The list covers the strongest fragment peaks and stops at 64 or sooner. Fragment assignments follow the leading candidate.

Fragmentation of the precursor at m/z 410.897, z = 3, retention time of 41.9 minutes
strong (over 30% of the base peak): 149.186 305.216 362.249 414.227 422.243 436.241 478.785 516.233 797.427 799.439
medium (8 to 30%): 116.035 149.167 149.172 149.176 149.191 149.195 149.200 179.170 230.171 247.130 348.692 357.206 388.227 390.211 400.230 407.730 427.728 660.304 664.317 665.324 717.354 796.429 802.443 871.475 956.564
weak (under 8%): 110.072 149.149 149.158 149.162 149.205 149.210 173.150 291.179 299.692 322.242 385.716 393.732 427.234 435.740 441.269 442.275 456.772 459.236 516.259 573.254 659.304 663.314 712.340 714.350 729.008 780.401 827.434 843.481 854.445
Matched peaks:
247.13,y(2) +LD
442.28,b(1) +(tmtpro)-H
299.69,b(2)++ +R
357.21,b(3)++ +D
407.73,b(4)++ +T
871.48,b(5) +G
436.24,b(5)++
116.04,y(1)-H2O
291.18,b(2)-NH3++
348.69,b(3)-NH3++
797.43,b(4)-NH3
854.45,b(5)-NH3
427.23,b(5)-H2O++
427.73,b(5)-NH3++
843.48,a(5)
110.07,H immonium
305.22,whole tag
Interpretation: (tmtpro)-HRDTGILD, almost certain, 98%
Chemical formula: C46[13C]7H88N14[15N]2O17; Matched intensity: 31%; Backbone bonds with an ion: 6 of 7

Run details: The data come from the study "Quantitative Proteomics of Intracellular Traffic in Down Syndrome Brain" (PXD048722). Taxon: Mus musculus. Experimental condition: strain: Ts65Dn x B6C3F1 offspring; material: cerebral cortex synaptic fraction; extract: Triton-insoluble synaptic fraction. The proteins underwent trypsin digestion. Instrument = Orbitrap Fusion.